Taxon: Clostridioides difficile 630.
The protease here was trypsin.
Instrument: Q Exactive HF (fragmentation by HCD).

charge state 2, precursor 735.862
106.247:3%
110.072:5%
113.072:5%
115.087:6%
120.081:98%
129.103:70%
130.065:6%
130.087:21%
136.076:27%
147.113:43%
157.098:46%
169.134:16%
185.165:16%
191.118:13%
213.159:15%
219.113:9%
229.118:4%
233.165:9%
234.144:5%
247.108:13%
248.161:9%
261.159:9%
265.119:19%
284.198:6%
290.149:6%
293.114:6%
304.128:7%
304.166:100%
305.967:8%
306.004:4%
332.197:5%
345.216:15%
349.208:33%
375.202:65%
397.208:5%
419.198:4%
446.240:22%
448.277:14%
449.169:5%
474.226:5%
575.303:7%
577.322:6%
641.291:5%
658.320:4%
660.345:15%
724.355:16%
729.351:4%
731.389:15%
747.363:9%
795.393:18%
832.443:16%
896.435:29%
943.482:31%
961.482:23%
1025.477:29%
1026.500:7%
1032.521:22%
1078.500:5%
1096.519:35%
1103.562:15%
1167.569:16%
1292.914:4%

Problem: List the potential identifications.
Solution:
1. (+43.01)-LFAAETAM(+15.99)EVTTK	0.90

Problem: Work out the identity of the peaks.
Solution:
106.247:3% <none>
110.072:5% <none>
113.072:5% <none>
115.087:6% <none>
120.081:98% <immonium F>
129.103:70% <a1>
130.065:6% <none>
130.087:21% <y1-17>
136.076:27% <none>
147.113:43% <y1>
157.098:46% <b1>
169.134:16% <none>
185.165:16% <none>
191.118:13% <internal FA-28>
213.159:15% <none>
219.113:9% <internal FA>
229.118:4% <internal EV>
233.165:9% <none>
234.144:5% <none>
247.108:13% <none>
248.161:9% <y2>
261.159:9% <none>
265.119:19% <none>
284.198:6% <none>
290.149:6% <internal FAA>
293.114:6% <none>
304.128:7% <none>
304.166:100% <b2>
305.967:8% <none>
306.004:4% <none>
332.197:5% <none>
345.216:15% <none>
349.208:33% <y3>
375.202:65% <b3>
397.208:5% <none>
419.198:4% <none>
446.240:22% <b4>
448.277:14% <y4>
449.169:5% <internal ETAM(+15.99)>
474.226:5% <none>
575.303:7% <none>
577.322:6% <y5>
641.291:5% <none>
658.320:4% <b6-18>
660.345:15% <none>
724.355:16% <y6>
729.351:4% <b7-18>
731.389:15% <y7-64>
747.363:9% <b7>
795.393:18% <y7>
832.443:16% <y8-64>
896.435:29% <y8>
943.482:31% <none>
961.482:23% <y9-64>
1025.477:29% <y9>
1026.500:7% <none>
1032.521:22% <y10-64>
1078.500:5% <y10-18>
1096.519:35% <y10>
1103.562:15% <y11-64>
1167.569:16% <none>
1292.914:4% <none>

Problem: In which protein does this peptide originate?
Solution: Butyryl-CoA dehydrogenase (bcd2, Q18AQ1), residues 320 to 332.